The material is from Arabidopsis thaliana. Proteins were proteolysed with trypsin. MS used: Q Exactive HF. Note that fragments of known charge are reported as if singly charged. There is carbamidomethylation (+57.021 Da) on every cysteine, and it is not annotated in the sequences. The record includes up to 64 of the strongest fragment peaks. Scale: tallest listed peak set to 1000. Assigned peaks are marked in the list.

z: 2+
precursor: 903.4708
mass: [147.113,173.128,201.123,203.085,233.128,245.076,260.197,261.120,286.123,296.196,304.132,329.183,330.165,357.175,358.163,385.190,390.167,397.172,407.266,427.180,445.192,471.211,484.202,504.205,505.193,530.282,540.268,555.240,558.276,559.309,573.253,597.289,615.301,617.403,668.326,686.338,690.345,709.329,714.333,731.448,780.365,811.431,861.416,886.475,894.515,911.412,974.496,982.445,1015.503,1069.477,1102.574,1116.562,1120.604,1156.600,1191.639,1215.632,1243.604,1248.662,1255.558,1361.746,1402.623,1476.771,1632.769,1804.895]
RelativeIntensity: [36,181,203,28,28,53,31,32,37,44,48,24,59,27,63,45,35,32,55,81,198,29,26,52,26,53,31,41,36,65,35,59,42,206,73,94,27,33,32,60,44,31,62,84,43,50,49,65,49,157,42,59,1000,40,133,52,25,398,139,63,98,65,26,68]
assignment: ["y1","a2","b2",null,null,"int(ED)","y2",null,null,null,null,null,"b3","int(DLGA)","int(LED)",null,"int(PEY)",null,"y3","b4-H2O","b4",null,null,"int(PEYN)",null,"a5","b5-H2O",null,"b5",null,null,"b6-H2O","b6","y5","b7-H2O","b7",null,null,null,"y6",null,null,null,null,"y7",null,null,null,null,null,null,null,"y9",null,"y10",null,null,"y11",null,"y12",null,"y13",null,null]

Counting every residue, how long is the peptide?
16 amino acid residues.

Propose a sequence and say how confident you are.
SLEDLGAPEYNPIFLK (confident)

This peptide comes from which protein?
MA3 DOMAIN-CONTAINING TRANSLATION REGULATORY FACTOR 3 (MRF3, Q8W4Q4), residues 438 to 453; number of other genes with the same peptide: 1.

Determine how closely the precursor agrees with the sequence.
Calculated m/z 903.4696 implies an error of +1.3 ppm.